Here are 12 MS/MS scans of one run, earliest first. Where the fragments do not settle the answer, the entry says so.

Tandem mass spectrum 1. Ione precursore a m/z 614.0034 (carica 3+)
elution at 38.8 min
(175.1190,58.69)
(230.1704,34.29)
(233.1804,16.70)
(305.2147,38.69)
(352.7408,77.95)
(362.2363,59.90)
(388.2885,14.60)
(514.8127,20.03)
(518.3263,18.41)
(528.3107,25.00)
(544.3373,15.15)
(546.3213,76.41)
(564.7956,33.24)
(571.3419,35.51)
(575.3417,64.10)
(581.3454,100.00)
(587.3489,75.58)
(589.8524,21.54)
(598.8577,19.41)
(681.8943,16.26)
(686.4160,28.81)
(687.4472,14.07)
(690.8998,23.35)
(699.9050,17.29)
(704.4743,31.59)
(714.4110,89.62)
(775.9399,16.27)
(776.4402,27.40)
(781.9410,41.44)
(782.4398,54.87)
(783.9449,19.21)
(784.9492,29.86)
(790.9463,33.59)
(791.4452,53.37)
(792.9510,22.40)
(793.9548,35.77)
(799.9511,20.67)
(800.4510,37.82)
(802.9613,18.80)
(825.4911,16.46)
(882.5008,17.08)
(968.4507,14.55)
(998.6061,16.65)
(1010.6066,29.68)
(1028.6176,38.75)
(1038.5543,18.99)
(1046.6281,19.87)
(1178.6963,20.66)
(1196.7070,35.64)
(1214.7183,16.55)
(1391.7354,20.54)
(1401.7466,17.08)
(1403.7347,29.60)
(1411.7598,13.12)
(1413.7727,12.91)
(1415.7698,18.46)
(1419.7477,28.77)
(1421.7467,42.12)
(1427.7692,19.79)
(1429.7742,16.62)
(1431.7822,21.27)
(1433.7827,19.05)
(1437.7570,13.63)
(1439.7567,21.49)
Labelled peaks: 175.1190 = y1; 305.2147 = whole tag; 352.7408 = y3^2; 362.2363 = b1; 514.8127 = y7-98^2; 518.3263 = a3; 528.3107 = b3-18; 546.3213 = b3; 581.3454 = p-98^3; 598.8577 = y9-98^2; 686.4160 = a5; 687.4472 = y3-17; 690.8998 = y11-98^2; 704.4743 = y3; 714.4110 = b5; 882.5008 = b7; 1028.6176 = y7-98; 1038.5543 = b9-98; 1196.7070 = y9-98
Top hit: [+304.2071]-GPSPAPASS[+79.9663]PK[+304.2071]R, probability 80% / [+304.2071]-GPSPAPAS[+79.9663]SPK[+304.2071]R, probability 20%
Positional isomers that this scan does not fully resolve.

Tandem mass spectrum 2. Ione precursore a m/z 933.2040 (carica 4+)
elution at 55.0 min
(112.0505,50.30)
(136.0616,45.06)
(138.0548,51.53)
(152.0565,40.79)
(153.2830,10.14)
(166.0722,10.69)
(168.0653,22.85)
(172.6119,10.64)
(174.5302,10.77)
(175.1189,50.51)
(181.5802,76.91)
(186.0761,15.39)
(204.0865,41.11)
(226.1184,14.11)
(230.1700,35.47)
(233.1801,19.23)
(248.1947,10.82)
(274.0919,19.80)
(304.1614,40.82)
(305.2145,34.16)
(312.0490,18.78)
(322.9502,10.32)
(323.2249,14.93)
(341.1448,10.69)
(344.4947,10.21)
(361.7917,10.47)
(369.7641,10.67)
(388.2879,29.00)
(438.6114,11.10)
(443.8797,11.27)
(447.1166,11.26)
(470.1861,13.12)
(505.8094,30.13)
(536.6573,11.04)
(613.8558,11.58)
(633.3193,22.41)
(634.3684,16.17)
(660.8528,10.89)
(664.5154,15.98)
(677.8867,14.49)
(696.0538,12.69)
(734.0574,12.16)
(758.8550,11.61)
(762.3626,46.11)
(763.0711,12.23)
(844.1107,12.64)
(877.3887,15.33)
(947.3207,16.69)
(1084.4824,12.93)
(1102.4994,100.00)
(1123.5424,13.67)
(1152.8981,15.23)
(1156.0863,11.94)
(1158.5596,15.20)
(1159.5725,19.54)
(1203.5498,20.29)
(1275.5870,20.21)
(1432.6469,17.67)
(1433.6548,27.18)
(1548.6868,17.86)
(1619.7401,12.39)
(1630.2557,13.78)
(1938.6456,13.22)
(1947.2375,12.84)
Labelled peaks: 175.1189 = y1; 304.1614 = y2; 305.2145 = whole tag; 341.1448 = internal-PQD; 470.1861 = internal-PQDE; 505.8094 = b4^2; 633.3193 = y5; 634.3684 = b10^3; 762.3626 = y6; 877.3887 = y7; 1084.4824 = y9-18; 1102.4994 = y9; 1203.5498 = y10; 1432.6469 = y13; 1433.6548 = y13 13C
Top hit: [+304.2071]-K[+304.2071]SADAGSQK[+304.2071]DS[+79.9663]DDSAATPQDETVEER, probability 45% / [+304.2071]-K[+304.2071]SADAGS[+79.9663]QK[+304.2071]DSDDSAATPQDETVEER, probability 40% / [+304.2071]-K[+304.2071]S[+79.9663]ADAGSQK[+304.2071]DSDDSAATPQDETVEER, probability 5%
Positional isomers that this scan does not fully resolve.

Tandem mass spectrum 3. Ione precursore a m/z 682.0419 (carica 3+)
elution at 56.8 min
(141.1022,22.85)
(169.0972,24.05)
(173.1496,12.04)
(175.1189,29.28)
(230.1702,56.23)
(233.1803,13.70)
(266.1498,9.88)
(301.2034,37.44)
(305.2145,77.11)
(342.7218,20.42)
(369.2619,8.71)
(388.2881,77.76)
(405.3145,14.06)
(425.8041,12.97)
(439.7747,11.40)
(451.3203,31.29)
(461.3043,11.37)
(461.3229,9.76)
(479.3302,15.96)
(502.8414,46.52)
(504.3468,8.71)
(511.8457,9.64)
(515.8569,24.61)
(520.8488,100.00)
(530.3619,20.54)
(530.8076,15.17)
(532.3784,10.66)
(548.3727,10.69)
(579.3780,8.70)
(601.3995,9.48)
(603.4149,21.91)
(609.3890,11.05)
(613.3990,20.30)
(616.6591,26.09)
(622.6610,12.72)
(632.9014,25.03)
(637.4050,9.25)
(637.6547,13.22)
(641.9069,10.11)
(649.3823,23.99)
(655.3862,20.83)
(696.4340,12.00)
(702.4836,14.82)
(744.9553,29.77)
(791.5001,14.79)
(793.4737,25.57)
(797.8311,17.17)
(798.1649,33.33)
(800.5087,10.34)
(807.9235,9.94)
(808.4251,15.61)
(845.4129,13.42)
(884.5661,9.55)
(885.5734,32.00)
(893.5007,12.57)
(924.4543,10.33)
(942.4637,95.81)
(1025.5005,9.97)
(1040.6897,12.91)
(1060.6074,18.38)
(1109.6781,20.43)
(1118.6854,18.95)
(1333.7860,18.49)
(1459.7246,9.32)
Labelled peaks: 175.1189 = y1; 305.2145 = whole tag; 369.2619 = b1^2; 425.8041 = b2^2; 461.3229 = b3^2; 502.8414 = b4-98^2; 649.3823 = p-98^3; 845.4129 = y8; 924.4543 = y9-18; 942.4637 = y9; 1025.5005 = y10-98
Top hit: [+304.2071]-K[+304.2071]LAT[+79.9663]PPAAQESSR, probability 99%
Theoretical neutral mass: 2043.1011 Da; Residues the ladder does not order: P6-S12

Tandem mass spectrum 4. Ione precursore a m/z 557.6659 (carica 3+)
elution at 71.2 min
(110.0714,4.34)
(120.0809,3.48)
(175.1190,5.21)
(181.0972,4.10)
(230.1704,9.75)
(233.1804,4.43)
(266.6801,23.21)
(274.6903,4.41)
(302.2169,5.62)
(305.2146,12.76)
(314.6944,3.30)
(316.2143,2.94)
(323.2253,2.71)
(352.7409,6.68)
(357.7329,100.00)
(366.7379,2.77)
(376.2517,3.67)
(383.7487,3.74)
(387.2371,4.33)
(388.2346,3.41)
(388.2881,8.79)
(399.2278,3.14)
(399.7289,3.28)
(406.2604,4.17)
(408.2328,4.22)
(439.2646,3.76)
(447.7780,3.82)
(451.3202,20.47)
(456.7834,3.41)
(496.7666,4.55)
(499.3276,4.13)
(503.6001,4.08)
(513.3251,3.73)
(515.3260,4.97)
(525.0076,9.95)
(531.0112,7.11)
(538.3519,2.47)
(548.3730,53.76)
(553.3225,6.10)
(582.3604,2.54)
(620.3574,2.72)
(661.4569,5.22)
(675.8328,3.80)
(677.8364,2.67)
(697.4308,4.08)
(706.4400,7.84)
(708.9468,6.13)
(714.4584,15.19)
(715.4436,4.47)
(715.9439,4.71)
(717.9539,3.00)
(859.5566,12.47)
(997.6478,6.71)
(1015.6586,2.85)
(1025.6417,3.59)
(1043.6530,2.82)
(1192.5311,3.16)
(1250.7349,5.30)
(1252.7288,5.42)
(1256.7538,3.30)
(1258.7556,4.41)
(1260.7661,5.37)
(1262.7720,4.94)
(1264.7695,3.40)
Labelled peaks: 266.6801 = b2^2; 274.6903 = y2^2; 305.2146 = whole tag; 316.2143 = b3^2; 357.7329 = b4-98^2; 376.2517 = b1; 406.2604 = b5-98^2; 451.3202 = y1; 456.7834 = b6-98^2; 496.7666 = b6-18^2; 513.3251 = b7-98^2; 515.3260 = b2-17; 525.0076 = p-98^3; 548.3730 = y2; 661.4569 = y3; 714.4584 = b4-98; 859.5566 = y5; 1025.6417 = b7-98
Top hit: [+304.2071]-ARVT[+79.9663]PTLPK[+304.2071], probability 99%
Theoretical neutral mass: 1669.9777 Da; Residues the ladder does not order: P5-T6

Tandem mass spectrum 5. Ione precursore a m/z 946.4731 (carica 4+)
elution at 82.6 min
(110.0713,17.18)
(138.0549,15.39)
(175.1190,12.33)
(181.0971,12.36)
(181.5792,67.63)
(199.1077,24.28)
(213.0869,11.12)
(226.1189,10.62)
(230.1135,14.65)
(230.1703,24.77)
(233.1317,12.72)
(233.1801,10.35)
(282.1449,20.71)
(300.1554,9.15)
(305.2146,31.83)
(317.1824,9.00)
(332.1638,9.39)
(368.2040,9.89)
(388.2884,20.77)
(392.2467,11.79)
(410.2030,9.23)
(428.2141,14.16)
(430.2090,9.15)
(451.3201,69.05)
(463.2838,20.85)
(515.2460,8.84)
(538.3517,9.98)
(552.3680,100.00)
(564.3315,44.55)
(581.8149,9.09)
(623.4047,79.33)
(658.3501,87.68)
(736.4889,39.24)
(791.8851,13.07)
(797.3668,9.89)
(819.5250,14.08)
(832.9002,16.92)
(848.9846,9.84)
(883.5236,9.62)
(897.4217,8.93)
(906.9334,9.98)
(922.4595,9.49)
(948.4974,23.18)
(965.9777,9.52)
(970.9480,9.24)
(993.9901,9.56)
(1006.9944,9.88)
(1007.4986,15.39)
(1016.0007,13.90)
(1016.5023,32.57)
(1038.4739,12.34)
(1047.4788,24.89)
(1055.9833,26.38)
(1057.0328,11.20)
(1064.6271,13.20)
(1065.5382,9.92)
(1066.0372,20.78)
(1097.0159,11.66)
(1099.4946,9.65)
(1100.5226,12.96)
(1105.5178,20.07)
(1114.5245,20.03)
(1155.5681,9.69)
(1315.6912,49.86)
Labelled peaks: 181.0971 = internal-TP-18; 199.1077 = internal-TP; 230.1135 = internal-TQ; 282.1449 = internal-PTT-18; 300.1554 = internal-PTT; 305.2146 = whole tag; 332.1638 = internal-AM[+15.9949]L; 392.2467 = b1; 428.2141 = internal-PTTQ; 451.3201 = y1; 463.2838 = b2; 515.2460 = internal-PTTQS; 552.3680 = y2; 564.3315 = b3; 623.4047 = y3; 658.3501 = b11-98^2; 736.4889 = y4; 819.5250 = y5-64; 832.9002 = b14-18^2; 883.5236 = y5; 897.4217 = b15-18^2; 948.4974 = b7; 970.9480 = b16^2; 1016.0007 = b18-98^2; 1016.5023 = b18-98^2 13C; 1055.9833 = b18-18^2; 1064.6271 = y8-64; 1065.5382 = b19-98^2; 1066.0372 = b19-98^2 13C; 1105.5178 = b19-18^2; 1114.5245 = b19^2; 1315.6912 = b11-98
Top hit: [+304.2071]-SATPATDGRAT[+79.9663]PATEESTVPTTQSSAM[+15.9949]LATK[+304.2071], probability 85%
Theoretical neutral mass: 3781.8578 Da; Residues the ladder does not order: P4-D7, G8-E16, S17-V19, P20-A26

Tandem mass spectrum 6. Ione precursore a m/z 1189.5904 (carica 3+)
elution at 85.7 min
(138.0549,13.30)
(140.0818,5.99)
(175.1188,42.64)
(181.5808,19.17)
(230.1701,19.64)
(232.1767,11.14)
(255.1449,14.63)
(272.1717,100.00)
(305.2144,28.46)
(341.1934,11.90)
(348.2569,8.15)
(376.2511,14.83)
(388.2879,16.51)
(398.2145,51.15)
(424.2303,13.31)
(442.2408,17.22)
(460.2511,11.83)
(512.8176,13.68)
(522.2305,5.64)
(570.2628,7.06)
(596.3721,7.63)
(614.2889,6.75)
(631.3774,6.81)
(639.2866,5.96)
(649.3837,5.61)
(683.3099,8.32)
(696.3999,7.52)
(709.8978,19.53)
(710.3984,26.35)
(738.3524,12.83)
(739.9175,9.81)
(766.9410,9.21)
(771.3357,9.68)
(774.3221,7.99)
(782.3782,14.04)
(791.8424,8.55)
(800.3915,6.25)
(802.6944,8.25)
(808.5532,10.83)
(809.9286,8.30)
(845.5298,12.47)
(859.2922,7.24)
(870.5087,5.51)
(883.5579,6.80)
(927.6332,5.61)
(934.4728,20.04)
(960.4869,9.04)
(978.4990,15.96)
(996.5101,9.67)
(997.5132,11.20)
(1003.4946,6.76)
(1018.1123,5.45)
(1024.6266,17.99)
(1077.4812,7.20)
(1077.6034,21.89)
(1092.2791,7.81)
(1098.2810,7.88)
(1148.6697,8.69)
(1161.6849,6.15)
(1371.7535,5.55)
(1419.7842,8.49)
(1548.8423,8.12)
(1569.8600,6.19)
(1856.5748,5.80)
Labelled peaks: 175.1188 = y1; 255.1449 = y2-17; 272.1717 = y2; 305.2144 = whole tag; 348.2569 = a1; 376.2511 = b1; 442.2408 = y4-98; 782.3782 = b5-18; 800.3915 = b5; 978.4990 = b7-18; 996.5101 = b7; 997.5132 = b7 13C
Top hit: [+304.2071]-AVS[+79.9663]ASPVISATSSGAGVPGGLFRAEPLYST[+79.9663]PR, probability 15% / [+304.2071]-AVS[+79.9663]ASPVISATSSGAGVPGGLFRAEPLY[+79.9663]STPR, probability 5% / [+304.2071]-AVS[+79.9663]ASPVIS[+79.9663]ATSSGAGVPGGLFRAEPLYSTPR, probability 5% / [+304.2071]-AVSAS[+79.9663]PVISATSSGAGVPGGLFRAEPLYST[+79.9663]PR, probability 5%
Positional isomers that this scan does not fully resolve.

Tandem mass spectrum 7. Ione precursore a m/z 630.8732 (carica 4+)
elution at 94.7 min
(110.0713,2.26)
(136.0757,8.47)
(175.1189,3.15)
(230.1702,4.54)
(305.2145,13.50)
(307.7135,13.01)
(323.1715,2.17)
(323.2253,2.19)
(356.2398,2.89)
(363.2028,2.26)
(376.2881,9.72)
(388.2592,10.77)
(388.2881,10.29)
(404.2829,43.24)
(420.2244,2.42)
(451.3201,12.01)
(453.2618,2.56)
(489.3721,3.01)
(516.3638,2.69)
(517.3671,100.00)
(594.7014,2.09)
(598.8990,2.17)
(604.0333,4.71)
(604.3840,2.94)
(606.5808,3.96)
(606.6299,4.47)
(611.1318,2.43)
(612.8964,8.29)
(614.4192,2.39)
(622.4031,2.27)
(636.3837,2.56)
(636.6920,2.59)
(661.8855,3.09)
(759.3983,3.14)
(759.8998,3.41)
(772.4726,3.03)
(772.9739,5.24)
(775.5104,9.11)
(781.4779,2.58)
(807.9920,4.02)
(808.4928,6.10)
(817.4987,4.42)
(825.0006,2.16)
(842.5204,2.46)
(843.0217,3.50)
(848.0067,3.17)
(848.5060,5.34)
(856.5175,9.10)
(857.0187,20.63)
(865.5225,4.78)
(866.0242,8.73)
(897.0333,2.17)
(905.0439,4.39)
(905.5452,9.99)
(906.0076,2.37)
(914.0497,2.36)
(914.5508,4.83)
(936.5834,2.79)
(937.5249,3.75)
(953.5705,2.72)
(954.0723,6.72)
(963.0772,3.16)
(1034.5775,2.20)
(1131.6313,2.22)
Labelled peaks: 136.0757 = imm. Y; 305.2145 = whole tag; 323.1715 = internal-PPAG; 363.2028 = internal-PPPA; 376.2881 = a1; 388.2592 = y4^2; 404.2829 = b1; 420.2244 = internal-PPPAG; 451.3201 = y1; 489.3721 = a2; 517.3671 = b2; 612.8964 = y8-98^2; 614.4192 = b3; 661.8855 = y8^2; 772.4726 = y11-98^2; 772.9739 = y11-98^2 13C; 775.5104 = y4; 807.9920 = y12-98^2; 808.4928 = y12-98^2 13C; 856.5175 = y13-98^2; 905.0439 = y14-98^2; 936.5834 = b7; 953.5705 = y15-98^2
Top hit: [+304.2071]-VLPPPAGYVPIRT[+79.9663]PARK[+304.2071], probability 99%
Theoretical neutral mass: 2519.4638 Da; Residues the ladder does not order: P4-G7, Y8-V9, P10-T13, P14-R16

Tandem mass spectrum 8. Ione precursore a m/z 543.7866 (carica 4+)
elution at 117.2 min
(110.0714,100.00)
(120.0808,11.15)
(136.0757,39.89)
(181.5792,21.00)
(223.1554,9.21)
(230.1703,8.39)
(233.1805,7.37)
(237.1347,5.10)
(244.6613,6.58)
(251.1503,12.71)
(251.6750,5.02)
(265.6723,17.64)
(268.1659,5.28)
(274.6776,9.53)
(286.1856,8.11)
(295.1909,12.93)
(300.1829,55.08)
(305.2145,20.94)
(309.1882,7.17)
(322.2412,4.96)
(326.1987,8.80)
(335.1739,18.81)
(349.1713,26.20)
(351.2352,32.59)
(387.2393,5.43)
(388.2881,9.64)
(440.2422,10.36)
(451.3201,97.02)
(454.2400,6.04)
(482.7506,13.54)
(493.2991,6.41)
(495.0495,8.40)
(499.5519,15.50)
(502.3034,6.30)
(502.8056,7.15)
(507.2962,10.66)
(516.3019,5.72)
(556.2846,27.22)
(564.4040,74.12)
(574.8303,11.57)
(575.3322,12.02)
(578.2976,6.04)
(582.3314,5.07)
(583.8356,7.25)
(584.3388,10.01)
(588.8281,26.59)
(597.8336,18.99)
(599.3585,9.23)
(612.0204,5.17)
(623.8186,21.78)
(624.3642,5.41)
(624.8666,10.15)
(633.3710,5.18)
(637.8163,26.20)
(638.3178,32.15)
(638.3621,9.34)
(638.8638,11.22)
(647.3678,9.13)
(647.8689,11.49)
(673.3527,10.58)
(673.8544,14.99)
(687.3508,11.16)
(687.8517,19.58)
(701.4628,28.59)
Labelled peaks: 110.0714 = imm. H; 120.0808 = imm. F; 136.0757 = imm. Y; 223.1554 = internal-HL-28; 237.1347 = internal-VH; 251.1503 = internal-HL; 265.6723 = b2-98^2; 268.1659 = internal-PLG; 305.2145 = whole tag; 349.1713 = b3-98^2; 351.2352 = y3^2; 451.3201 = y1; 454.2400 = b5-98^2; 482.7506 = b6-98^2; 556.2846 = b7-98^2; 564.4040 = y2; 578.2976 = internal-PLGFY; 637.8163 = b8-98^2; 638.3178 = b8-98^2 13C; 687.3508 = b9-98^2; 701.4628 = y3
Top hit: [+304.2071]-S[+79.9663]RS[+79.9663]PLGFYVHLK[+304.2071], probability 99%
Theoretical neutral mass: 2171.1191 Da; Residues the ladder does not order: S1-V9

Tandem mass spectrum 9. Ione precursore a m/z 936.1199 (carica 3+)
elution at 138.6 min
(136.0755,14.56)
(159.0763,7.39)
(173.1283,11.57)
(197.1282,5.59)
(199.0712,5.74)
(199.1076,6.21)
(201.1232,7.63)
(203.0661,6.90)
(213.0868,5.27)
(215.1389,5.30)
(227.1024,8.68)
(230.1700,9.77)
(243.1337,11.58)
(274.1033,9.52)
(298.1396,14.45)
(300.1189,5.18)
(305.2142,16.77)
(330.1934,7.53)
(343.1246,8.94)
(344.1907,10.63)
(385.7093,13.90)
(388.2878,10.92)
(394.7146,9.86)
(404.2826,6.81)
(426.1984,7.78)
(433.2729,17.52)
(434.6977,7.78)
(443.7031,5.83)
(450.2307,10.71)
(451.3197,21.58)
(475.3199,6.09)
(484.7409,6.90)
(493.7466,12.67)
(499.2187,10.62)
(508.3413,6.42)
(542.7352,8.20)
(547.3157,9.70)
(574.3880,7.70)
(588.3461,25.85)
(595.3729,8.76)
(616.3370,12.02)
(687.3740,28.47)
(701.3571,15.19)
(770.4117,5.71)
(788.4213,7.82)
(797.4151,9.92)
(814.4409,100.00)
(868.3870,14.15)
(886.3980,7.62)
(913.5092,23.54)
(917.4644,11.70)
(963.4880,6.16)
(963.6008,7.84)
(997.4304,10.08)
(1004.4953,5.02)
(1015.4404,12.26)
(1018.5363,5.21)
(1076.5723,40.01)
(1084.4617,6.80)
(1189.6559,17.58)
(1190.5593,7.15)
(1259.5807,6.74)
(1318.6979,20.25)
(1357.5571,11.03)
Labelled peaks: 136.0755 = imm. Y; 159.0763 = internal-SA; 173.1283 = internal-SI-28; 197.1282 = internal-VP; 199.1076 = internal-PE-28; 201.1232 = internal-SI; 203.0661 = internal-DS; 215.1389 = internal-IE-28; 227.1024 = internal-PE; 243.1337 = internal-IE; 274.1033 = internal-SAD; 298.1396 = internal-PEA; 305.2142 = whole tag; 426.1984 = internal-PEAQ; 433.2729 = b1; 547.3157 = b2; 588.3461 = y5; 616.3370 = b3-98; 687.3740 = b4-98; 788.4213 = b5-98; 797.4151 = y7-17; 814.4409 = y7; 868.3870 = b5-18; 886.3980 = b5; 913.5092 = y8; 917.4644 = b6-98; 997.4304 = b6-18; 1004.4953 = b7-98; 1015.4404 = b6; 1076.5723 = y9; 1084.4617 = b7-18; 1189.6559 = y10; 1190.5593 = b9-98; 1318.6979 = y11; 1357.5571 = b10-18
Top hit: [+304.2071]-QNS[+79.9663]ATESADSIEIYVPEAQTRL, probability 99%
Theoretical neutral mass: 2805.3394 Da; Residues the ladder does not order: S3-T5, S7-I11, P16-E17, A18-L22

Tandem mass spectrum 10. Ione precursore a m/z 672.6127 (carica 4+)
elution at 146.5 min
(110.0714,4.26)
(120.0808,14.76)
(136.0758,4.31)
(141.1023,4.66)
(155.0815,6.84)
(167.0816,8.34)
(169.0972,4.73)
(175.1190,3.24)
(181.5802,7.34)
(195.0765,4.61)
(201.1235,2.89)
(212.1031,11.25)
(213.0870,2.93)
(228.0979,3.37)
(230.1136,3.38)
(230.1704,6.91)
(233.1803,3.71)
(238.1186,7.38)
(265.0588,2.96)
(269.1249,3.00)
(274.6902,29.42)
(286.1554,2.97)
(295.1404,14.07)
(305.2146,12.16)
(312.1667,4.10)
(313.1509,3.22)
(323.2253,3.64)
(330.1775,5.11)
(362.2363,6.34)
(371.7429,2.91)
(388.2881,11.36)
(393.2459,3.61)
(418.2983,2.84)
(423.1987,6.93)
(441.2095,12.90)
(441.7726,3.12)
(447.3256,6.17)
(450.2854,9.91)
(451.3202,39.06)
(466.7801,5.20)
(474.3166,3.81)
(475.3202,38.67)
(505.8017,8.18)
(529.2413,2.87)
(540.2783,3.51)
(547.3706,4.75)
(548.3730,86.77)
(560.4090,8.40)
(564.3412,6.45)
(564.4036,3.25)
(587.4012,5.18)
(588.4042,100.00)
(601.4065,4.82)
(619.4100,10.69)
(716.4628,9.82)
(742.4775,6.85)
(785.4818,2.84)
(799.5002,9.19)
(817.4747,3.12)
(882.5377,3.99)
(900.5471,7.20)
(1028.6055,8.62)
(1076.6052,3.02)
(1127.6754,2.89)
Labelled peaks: 120.0808 = imm. F; 141.1023 = internal-PA-28; 155.0815 = internal-PG; 169.0972 = internal-PA; 212.1031 = internal-PGG; 230.1136 = internal-TQ; 265.0588 = internal-S[+79.9663]P; 274.6902 = y2^2; 305.2146 = whole tag; 313.1509 = internal-PGGT; 362.2363 = b1; 393.2459 = y5-98^2; 441.2095 = internal-PGGTQ; 447.3256 = a2; 451.3202 = y1; 466.7801 = y6-98^2; 475.3202 = b2; 540.2783 = internal-PGGTQV; 548.3730 = y2; 560.4090 = a3; 588.4042 = b3; 619.4100 = y3; 716.4628 = y4; 742.4775 = b5; 785.4818 = y5-98; 799.5002 = b6; 882.5377 = b7-18; 900.5471 = b7; 1028.6055 = b8; 1076.6052 = y8-98; 1127.6754 = b9
Top hit: [+304.2071]-GLLPGGTQVLDGTSGFS[+79.9663]PAPK[+304.2071], probability 99%
Theoretical neutral mass: 2686.4228 Da; Residues the ladder does not order: P4-G5, L10-S17

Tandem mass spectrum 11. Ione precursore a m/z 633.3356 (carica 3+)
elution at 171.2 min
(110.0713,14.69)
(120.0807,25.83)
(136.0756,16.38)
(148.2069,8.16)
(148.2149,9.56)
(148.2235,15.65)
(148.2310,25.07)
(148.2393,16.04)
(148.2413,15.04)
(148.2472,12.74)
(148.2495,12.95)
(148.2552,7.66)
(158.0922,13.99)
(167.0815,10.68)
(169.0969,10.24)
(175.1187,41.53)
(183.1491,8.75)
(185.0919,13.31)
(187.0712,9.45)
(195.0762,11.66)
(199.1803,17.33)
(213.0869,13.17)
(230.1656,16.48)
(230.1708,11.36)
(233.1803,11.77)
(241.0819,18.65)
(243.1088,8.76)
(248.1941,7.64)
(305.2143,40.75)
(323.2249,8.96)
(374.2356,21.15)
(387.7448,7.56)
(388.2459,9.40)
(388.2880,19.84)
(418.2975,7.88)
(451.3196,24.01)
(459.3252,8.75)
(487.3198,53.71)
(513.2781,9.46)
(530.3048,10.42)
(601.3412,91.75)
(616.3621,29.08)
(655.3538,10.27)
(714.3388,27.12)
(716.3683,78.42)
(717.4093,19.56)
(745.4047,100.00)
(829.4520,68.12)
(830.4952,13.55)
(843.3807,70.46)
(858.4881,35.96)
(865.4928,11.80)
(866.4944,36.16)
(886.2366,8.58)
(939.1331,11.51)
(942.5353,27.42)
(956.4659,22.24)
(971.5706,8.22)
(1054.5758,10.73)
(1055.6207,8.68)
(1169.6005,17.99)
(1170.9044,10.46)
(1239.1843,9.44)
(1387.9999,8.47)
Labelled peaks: 158.0922 = y1-17; 175.1187 = y1; 187.0712 = internal-DA; 243.1088 = internal-NQ; 305.2143 = whole tag; 487.3198 = b2-98; 513.2781 = y4-17; 530.3048 = y4; 601.3412 = y5; 616.3621 = b3-98; 714.3388 = b3; 716.3683 = y6; 745.4047 = b4-98; 829.4520 = y7; 843.3807 = b4; 858.4881 = b5-98; 942.5353 = y8; 956.4659 = b5; 971.5706 = b6-98; 1055.6207 = y9
Top hit: [+304.2071]-S[+79.9663]LEELLLDANQLR, probability 99%
Theoretical neutral mass: 1896.9882 Da; Residues the ladder does not order: S1-E3, N10-L12

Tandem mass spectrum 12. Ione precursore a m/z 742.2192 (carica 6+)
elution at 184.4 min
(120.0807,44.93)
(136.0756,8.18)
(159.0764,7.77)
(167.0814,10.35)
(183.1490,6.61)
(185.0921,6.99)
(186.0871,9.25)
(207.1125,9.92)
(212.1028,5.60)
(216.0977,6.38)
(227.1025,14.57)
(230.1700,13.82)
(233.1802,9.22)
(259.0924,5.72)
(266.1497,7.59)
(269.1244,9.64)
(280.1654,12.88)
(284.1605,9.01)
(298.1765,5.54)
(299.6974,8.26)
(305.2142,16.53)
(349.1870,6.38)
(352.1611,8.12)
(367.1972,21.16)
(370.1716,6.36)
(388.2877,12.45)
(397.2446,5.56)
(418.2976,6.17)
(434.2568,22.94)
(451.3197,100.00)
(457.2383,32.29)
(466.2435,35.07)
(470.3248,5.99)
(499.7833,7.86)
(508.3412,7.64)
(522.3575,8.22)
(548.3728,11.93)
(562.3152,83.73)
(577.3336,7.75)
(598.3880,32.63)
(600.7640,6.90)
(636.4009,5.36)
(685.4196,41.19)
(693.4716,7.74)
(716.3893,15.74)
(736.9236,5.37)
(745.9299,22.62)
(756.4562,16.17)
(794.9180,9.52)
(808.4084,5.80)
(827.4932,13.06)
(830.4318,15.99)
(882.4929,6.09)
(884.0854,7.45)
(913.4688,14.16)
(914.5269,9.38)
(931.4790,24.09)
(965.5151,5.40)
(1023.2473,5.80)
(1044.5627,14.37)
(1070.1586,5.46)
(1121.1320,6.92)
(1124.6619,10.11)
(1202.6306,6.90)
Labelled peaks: 120.0807 = imm. F; 159.0764 = internal-SA; 167.0814 = internal-PS-18; 185.0921 = internal-PS; 186.0871 = internal-GQ; 216.0977 = internal-NT; 266.1497 = internal-PSV-18; 269.1244 = internal-PGN; 280.1654 = internal-SLP-18; 284.1605 = internal-PSV; 298.1765 = internal-SLP; 299.6974 = y2^2; 305.2142 = whole tag; 370.1716 = internal-PGNT; 397.2446 = internal-PSVL; 434.2568 = b1; 451.3197 = y1; 562.3152 = b2; 598.3880 = y2; 685.4196 = y3; 716.3893 = b4; 745.9299 = y12-98^2; 756.4562 = y4; 794.9180 = y12^2; 827.4932 = y5; 830.4318 = b5; 913.4688 = b6-18; 914.5269 = y6; 931.4790 = b6; 1044.5627 = b7; 1124.6619 = y8; 1202.6306 = b9
Top hit: [+304.2071]-EQPGNTISAGQEDFPSVLLETAASLPSLS[+79.9663]PLSAASFK[+304.2071], probability 75% / [+304.2071]-EQPGNTISAGQEDFPSVLLETAASLPS[+79.9663]LSPLSAASFK[+304.2071], probability 15%
Positional isomers that this scan does not fully resolve.

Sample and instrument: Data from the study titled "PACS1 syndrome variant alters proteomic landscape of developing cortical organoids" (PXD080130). Material from Homo sapiens was analysed. Recorded for this sample: material: cortical organoids. Digest: trypsin. MS/MS on Orbitrap Fusion Lumos, fragmentation by HCD.